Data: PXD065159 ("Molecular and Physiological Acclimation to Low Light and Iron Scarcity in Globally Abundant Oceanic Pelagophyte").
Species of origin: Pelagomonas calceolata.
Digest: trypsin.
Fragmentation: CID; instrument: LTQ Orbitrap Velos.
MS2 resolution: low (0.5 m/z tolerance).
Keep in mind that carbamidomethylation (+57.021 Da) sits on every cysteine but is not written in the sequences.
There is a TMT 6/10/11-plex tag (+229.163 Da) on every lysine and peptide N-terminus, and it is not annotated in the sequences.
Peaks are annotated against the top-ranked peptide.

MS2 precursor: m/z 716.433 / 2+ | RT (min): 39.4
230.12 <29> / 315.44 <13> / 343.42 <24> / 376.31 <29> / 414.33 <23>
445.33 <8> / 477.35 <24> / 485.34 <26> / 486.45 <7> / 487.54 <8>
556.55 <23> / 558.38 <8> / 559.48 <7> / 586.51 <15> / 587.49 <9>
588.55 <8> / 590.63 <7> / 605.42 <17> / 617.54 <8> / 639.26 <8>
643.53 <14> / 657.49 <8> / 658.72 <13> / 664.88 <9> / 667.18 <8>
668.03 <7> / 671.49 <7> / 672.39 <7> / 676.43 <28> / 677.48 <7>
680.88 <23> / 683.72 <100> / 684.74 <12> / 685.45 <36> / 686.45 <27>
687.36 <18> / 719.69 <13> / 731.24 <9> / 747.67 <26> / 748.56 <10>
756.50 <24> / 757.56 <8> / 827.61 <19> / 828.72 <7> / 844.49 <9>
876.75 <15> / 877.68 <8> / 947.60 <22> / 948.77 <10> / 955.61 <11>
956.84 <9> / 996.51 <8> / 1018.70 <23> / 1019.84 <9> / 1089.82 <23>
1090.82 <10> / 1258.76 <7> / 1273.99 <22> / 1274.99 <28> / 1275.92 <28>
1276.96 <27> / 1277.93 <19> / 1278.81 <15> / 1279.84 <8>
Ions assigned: 315.44 a1; 343.42 b1; 376.31 y1; 414.33 b2; 477.35 y2; 485.34 b3; 486.45 b3 isotope; 556.55 b4; 605.42 y3; 657.49 a5; 676.43 y4; 677.48 y4 isotope; 685.45 b5; 756.50 b6; 757.56 b6 isotope; 827.61 b7; 828.72 b7 isotope; 947.60 y7; 948.77 y7 isotope; 955.61 b8; 1018.70 y8; 1019.84 y8 isotope
Potential peptides:
  LAAAEAAQTK, almost certain, 99%
PTMs: only the fixed ones | Elemental formula: C57[13C]8H112N14[15N]2O19 | Theoretical neutral mass: 1430.8499 Da | Cleavages seen: 9 of 9 | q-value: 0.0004 | Neutral mass: 1430.851 Da | Stretches of unproven order: none